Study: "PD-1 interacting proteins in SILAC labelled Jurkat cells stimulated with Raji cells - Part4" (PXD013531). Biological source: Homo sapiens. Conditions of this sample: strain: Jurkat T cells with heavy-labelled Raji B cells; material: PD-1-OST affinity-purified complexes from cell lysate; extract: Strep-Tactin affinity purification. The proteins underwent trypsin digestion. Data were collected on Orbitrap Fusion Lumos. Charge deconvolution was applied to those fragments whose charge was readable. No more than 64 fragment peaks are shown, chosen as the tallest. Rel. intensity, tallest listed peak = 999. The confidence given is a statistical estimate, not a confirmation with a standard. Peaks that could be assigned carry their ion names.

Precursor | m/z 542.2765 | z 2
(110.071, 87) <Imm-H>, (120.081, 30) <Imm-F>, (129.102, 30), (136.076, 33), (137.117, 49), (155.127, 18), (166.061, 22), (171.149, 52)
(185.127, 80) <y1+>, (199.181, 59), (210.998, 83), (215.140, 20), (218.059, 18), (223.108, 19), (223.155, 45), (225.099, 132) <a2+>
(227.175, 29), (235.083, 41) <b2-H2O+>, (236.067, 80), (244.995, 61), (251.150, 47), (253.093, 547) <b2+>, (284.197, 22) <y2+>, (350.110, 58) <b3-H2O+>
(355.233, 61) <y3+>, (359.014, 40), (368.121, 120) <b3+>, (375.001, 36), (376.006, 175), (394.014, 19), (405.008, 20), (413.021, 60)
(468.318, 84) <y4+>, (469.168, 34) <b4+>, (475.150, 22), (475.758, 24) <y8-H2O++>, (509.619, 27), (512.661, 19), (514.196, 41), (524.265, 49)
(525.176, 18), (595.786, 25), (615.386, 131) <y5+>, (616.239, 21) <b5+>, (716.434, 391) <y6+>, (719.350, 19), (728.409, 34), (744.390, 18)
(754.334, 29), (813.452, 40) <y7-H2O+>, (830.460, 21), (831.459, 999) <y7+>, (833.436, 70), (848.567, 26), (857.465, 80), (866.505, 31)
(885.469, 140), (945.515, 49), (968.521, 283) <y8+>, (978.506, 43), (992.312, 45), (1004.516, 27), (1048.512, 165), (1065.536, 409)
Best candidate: DHDTFLAVR(+10)
Reliability: confident, 99%
Calculated monoisotopic mass: 1082.5384 Da
Share of listed intensity explained: 57%
Bonds covered: 8 of 8
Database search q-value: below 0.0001
Taxon: Homo sapiens
Observed mass: 1082.538 Da
Stretches of unproven order: none